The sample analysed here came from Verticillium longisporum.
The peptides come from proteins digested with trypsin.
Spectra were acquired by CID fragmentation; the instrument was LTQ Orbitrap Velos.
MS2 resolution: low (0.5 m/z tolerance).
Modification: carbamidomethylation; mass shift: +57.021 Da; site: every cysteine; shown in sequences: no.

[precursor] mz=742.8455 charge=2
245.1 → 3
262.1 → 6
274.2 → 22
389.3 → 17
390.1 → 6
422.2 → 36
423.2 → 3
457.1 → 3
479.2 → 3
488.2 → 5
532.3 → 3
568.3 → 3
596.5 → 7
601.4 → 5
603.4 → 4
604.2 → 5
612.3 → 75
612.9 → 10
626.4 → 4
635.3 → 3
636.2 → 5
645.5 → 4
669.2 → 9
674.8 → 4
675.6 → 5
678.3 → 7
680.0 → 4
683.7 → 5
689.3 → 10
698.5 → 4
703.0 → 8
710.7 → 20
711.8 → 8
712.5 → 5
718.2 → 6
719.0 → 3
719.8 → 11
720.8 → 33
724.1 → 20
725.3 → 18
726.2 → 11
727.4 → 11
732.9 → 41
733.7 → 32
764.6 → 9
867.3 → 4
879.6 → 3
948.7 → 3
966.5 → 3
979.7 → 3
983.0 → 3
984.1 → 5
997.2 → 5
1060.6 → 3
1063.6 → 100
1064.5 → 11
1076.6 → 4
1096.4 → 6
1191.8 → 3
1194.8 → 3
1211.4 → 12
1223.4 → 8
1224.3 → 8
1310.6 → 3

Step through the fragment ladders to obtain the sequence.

The precursor appears at m/z 742.8455 with charge 2+; its neutral mass is 1483.676 Da.

y ladder, starting at 19.018 for water plus a proton, read from the C-terminus:
y2 274.2: +255.2 = possibly R + V (order not shown)
y3 389.3: +115.1 = D
y4 488.2: +98.9 = V
y5 601.4: +113.2 = L/I
y6 764.6: +163.2 = Y
y7 879.6: +115.0 = D
y8 966.5: +86.9 = S
y9 1063.6: +97.1 = P
y10 1223.4: +159.8 = C(+57.02)
Intact peptide (MH+) less the final y ion: 261.3 = possibly C(+57.02) + T, or F + N, or M(+15.99) + N (order not shown)

From the N-terminus, the b series, with one proton (1.007) as its origin:
b2 262.1: +261.1 = possibly C(+57.02) + T, or F + N, or M(+15.99) + N (order not shown)
b3 422.2: +160.1 = C(+57.02)
b? 1096.4: +674.2 = unidentified residues
b? 1211.4: +115.0 = D
b? 1310.6: +99.2 = V
Remaining mass between the last b ion and MH+ - H2O: 156.1 = R

Partial sequence: (261.1 Da)CPSDYLVDVR. Each L may be isoleucine.

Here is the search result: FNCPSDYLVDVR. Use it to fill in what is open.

261.1 Da is FN, whose residues add up to 261.111.
Whole peptide: calculated 1483.677 Da, measured 1483.676.

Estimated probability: 0.99
Assigned peaks:
b2-NH3+: 245.1
b2+: 262.1
y2+: 274.2
y3+: 389.3
y3+ isotope: 390.1
b3+: 422.2
b3+ isotope: 423.2
y4+: 488.2
y9++: 532.3
y5+: 601.4
y10++: 612.3
y11++: 669.2
y6+: 764.6
b7-NH3+: 867.3
y7+: 879.6
y8+: 966.5
y9+: 1063.6
y9+ isotope: 1064.5
b9+: 1096.4
b10+: 1211.4
y10+: 1223.4
b11+: 1310.6